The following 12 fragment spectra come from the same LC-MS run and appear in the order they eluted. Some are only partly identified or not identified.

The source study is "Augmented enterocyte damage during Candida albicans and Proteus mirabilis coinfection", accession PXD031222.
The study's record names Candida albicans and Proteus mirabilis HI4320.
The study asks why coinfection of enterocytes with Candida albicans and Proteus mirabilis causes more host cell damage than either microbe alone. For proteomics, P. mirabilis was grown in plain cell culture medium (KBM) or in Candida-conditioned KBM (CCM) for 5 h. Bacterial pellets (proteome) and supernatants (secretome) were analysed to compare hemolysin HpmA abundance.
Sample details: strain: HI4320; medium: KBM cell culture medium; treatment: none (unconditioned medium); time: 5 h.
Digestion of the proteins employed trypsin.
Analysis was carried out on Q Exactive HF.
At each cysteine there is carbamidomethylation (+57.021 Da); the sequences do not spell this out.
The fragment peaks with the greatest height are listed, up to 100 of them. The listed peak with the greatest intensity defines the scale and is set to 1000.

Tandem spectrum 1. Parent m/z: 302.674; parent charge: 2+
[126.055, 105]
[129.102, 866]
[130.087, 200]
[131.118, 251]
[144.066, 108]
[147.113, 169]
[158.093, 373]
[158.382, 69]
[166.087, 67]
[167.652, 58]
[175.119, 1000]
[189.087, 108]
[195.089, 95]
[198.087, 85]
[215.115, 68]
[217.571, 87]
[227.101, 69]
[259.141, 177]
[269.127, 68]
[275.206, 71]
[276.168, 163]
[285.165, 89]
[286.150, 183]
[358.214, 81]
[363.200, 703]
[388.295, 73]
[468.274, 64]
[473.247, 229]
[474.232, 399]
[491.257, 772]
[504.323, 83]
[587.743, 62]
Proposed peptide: unassigned
Neutral mass: 603.333 Da

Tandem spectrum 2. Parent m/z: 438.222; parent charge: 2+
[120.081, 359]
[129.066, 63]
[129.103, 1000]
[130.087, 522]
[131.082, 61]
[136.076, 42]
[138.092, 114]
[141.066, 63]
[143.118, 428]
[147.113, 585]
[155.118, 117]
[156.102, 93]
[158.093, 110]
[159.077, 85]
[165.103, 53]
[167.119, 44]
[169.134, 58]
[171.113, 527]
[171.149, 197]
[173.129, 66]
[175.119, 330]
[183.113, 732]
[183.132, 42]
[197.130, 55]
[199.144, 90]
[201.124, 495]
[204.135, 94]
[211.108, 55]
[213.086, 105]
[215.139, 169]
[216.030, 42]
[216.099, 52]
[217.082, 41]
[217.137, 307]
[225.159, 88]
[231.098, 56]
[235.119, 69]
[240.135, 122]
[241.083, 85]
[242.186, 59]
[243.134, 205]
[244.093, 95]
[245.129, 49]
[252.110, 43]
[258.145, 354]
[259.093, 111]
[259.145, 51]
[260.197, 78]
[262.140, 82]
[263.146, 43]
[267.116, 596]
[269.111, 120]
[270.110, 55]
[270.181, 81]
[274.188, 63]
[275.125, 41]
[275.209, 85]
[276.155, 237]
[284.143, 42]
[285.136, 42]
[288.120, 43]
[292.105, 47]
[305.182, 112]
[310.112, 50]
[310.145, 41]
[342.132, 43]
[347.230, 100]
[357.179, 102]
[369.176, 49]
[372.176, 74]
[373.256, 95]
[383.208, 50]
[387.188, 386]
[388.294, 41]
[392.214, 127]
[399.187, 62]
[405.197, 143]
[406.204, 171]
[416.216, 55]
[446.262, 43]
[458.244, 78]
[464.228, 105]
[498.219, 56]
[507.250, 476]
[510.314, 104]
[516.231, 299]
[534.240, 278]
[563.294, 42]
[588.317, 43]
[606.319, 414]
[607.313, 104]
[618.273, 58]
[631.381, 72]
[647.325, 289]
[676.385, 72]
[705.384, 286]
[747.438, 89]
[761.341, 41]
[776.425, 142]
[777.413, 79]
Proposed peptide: EVLEEEK (confidence 95%)
Neutral mass: 874.429 Da
Residues whose order the peaks leave open: E1-V2
Assignments: 129.103 is y1-H2O+ | 130.087 is y1-NH3+ | 147.113 is y1+ | 201.124 is a2+ | 211.108 is b2-H2O+ | 258.145 is y2-H2O+ | 276.155 is y2+ | 372.176 is int LEE | 387.188 is y3-H2O+ | 405.197 is y3+ | 516.231 is y4-H2O+ | 534.240 is y4+ | 647.325 is y5+

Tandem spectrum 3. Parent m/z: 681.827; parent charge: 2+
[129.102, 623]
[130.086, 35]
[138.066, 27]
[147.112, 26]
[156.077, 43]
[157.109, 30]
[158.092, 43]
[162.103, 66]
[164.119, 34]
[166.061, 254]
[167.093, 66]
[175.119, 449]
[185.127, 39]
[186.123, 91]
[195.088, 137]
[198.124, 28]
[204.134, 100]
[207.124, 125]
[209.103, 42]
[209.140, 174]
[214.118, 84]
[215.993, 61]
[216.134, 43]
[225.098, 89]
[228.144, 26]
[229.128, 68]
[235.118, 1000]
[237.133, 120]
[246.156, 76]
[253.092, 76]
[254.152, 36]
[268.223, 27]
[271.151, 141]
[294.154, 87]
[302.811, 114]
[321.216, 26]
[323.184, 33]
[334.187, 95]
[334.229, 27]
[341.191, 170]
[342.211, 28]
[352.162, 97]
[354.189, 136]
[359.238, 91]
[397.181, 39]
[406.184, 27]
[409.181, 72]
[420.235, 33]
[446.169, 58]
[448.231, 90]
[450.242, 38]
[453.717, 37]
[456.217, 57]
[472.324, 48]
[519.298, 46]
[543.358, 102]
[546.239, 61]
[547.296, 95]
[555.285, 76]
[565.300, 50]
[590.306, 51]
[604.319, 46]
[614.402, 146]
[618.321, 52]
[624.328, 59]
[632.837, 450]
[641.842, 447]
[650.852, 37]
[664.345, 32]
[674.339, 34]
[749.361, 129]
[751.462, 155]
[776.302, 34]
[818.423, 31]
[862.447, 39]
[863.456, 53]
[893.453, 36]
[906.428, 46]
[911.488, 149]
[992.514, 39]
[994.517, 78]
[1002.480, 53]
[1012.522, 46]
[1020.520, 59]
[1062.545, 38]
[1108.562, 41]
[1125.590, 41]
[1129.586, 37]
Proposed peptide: unidentified
Neutral mass: 1361.639 Da

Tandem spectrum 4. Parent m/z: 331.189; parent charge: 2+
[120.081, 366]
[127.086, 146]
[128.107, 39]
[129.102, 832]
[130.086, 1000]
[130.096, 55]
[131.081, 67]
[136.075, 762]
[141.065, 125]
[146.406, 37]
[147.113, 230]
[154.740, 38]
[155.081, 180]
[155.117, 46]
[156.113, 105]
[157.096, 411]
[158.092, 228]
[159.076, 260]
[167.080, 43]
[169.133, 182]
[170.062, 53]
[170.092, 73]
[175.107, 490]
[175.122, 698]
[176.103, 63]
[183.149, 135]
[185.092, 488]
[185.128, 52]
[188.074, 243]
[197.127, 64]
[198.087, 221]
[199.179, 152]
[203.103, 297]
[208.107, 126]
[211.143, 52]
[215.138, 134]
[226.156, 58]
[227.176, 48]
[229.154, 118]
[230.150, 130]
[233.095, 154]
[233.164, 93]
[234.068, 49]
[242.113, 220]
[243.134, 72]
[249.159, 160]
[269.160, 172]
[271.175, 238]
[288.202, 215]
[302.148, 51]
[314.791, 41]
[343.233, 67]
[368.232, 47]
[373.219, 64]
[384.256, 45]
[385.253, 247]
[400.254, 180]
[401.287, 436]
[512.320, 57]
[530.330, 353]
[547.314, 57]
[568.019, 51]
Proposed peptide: unassigned
Neutral mass: 660.363 Da

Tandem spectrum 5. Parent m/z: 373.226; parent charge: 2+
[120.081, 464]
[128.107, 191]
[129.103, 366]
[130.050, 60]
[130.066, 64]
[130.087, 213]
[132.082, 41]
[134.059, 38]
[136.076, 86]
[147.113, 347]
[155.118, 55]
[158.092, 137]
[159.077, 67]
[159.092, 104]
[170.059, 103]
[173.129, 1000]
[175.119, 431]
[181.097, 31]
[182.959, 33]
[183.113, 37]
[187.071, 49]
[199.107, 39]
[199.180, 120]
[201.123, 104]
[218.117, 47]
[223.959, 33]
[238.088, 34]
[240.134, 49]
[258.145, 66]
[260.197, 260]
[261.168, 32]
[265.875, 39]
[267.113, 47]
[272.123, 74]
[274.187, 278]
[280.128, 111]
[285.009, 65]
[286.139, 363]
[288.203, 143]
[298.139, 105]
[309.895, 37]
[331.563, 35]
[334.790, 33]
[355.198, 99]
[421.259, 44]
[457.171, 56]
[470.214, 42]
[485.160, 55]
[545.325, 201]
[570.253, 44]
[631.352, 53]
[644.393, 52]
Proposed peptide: TVGDLLK (confidence 65%)
Neutral mass: 744.437 Da
Assignments: 129.103 is y1-H2O+ | 130.087 is y1-NH3+ | 147.113 is y1+ | 173.129 is a2+ | 183.113 is b2-H2O+ | 201.123 is b2+ | 240.134 is b3-H2O+ | 258.145 is b3+ | 260.197 is y2+ | 272.123 is int VGD | 286.139 is int GDL | 545.325 is y5+ | 644.393 is y6+

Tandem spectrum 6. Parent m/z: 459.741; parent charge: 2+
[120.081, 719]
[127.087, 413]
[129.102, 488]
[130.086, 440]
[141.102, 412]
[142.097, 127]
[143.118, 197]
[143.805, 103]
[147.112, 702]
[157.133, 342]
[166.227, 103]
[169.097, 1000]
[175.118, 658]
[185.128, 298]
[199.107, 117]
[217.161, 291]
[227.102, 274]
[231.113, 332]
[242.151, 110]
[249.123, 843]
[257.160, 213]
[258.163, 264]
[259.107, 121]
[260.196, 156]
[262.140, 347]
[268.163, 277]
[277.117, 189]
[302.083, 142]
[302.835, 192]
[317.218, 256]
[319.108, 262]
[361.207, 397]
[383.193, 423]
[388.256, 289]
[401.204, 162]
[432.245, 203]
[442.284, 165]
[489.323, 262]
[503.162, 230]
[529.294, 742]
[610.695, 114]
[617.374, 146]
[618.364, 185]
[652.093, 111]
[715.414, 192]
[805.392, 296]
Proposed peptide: no confident match
Neutral mass: 917.467 Da

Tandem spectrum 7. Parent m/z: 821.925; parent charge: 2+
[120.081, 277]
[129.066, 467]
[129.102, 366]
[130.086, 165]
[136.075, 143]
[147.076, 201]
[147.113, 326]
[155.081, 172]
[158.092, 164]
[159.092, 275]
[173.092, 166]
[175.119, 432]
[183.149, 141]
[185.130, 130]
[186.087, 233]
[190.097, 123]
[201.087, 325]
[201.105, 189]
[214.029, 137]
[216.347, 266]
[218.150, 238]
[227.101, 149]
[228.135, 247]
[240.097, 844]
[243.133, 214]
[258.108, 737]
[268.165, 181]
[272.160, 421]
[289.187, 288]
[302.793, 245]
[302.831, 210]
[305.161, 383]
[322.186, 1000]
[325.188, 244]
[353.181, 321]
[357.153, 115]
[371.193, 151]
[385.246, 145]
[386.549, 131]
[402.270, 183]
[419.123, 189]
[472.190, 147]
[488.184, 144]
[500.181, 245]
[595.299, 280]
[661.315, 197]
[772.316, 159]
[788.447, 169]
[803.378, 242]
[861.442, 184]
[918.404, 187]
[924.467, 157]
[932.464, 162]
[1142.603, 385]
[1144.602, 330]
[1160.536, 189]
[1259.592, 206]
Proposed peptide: none found
Neutral mass: 1641.835 Da
Some peaks fit a peptide that may have been co-isolated: SAILVLEDGTEFHGR (2+, m/z 822.42): 175.119 is y1+ | 272.160 is b3+ | 385.246 is b4+ | 803.378 is y7+ | 918.404 is y8+ | 1160.536 is y10+

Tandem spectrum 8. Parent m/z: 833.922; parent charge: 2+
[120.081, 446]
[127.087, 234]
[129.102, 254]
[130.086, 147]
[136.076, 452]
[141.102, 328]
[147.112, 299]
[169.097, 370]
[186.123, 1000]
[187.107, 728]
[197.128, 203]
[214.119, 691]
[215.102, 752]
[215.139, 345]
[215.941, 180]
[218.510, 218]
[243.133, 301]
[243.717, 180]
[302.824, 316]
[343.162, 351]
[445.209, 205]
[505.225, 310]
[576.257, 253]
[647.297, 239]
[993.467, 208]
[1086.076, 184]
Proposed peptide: no reliable match
Neutral mass: 1665.829 Da

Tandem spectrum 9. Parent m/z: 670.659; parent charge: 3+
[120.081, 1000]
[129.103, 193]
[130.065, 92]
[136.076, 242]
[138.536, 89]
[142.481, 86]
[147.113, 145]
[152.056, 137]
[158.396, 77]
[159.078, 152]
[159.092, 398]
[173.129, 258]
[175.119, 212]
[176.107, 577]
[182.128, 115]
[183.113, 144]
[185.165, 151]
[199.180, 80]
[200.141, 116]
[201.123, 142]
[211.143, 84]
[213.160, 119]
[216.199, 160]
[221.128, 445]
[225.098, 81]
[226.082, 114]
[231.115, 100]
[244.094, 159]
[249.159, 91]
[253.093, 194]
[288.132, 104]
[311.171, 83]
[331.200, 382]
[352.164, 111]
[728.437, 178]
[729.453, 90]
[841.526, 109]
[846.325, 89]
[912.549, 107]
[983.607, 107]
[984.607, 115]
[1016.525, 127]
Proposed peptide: unknown
Neutral mass: 2008.955 Da

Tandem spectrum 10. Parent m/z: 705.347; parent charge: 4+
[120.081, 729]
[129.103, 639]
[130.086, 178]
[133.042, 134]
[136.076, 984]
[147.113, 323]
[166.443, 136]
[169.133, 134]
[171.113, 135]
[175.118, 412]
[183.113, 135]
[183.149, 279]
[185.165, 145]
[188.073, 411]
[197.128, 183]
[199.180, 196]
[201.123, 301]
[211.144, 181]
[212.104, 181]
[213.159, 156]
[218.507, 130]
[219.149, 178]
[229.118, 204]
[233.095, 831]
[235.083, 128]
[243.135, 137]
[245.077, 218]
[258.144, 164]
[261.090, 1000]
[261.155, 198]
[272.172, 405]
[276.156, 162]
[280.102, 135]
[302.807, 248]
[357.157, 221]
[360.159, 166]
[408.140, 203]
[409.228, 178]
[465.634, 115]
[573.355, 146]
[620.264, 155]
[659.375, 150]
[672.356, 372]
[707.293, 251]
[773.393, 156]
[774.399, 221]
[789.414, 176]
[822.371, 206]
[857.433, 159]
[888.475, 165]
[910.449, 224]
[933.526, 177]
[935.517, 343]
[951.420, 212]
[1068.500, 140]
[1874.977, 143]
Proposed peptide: MEVFSADNRPTVIVDYAHTPDALEK (confidence 90%)
Neutral mass: 2817.359 Da
Residues whose order the peaks leave open: M1-E2, F4-H18, P20-L23
Assignments: 120.081 is immonium F | 129.103 is y1-H2O+ | 130.086 is y1-NH3+ | 136.076 is immonium Y | 147.113 is y1+ | 233.095 is a2+ | 258.144 is y2-H2O+ | 261.090 is b2+ | 276.156 is y2+ | 360.159 is b3+ | 672.356 is y6+ | 773.393 is y7+

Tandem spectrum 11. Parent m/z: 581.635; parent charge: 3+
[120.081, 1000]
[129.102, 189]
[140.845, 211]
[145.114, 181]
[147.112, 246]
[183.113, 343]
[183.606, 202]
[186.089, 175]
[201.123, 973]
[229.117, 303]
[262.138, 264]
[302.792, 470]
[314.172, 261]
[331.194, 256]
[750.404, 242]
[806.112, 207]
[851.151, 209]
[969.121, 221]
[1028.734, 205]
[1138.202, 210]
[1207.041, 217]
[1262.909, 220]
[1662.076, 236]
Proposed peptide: unassigned
Neutral mass: 1741.883 Da

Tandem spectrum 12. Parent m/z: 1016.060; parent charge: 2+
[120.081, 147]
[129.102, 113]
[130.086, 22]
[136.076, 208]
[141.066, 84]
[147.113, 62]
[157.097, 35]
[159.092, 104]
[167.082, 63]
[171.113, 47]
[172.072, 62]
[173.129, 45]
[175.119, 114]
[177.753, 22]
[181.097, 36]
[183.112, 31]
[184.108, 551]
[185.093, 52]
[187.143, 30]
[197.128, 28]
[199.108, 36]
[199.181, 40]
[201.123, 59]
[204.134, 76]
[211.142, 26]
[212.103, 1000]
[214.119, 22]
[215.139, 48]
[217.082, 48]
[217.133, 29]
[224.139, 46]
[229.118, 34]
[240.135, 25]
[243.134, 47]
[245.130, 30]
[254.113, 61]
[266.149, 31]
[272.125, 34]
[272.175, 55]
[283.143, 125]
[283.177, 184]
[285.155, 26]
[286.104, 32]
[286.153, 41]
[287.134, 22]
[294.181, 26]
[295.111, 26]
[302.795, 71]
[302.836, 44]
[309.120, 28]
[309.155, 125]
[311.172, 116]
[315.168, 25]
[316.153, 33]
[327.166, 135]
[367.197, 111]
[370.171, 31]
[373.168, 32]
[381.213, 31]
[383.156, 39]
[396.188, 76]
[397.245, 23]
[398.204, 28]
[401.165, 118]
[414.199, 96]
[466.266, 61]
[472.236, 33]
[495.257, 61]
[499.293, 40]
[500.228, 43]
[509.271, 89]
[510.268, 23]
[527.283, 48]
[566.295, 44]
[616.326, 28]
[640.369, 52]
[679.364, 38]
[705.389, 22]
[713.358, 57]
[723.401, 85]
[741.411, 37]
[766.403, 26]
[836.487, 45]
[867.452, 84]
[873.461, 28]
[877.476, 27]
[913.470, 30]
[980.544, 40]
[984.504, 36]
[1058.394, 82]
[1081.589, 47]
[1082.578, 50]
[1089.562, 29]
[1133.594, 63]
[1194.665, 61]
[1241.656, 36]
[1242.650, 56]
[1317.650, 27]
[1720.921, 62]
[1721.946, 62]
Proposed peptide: no reliable match
Neutral mass: 2030.105 Da